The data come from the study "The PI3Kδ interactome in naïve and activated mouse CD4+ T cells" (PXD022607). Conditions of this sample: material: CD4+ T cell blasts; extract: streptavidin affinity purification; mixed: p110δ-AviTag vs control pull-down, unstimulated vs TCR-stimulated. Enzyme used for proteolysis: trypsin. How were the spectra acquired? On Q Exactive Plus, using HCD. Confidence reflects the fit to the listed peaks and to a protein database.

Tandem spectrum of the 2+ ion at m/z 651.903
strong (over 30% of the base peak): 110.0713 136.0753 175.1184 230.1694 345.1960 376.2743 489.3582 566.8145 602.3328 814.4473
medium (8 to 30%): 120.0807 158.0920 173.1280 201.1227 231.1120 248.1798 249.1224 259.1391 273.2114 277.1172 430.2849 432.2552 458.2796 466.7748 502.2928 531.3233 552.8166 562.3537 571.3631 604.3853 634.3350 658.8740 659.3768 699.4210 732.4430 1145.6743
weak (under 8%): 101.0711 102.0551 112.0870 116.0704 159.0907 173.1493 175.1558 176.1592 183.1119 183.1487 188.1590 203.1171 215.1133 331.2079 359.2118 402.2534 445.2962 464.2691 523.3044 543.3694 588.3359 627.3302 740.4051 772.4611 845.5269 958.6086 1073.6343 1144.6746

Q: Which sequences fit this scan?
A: [+229.1629]-DLLQDLK[+229.1629]
Probability: 0.98

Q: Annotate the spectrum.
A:
y1 376.2743
y2 489.3582
y3 604.3853
y4 732.4430
y5 845.5269
y6 958.6086
b1 345.1960
b2 458.2796
b3 571.3631
b4 699.4210
b5 814.4473
a2 430.2849
a3 543.3694
immonium Q 101.0711
cleaved tag 230.1694

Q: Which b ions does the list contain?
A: b1, b2, b3, b4 and b5.

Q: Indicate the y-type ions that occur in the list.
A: y1, y2, y3, y4, y5 and y6.

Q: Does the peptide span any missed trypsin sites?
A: Zero missed sites.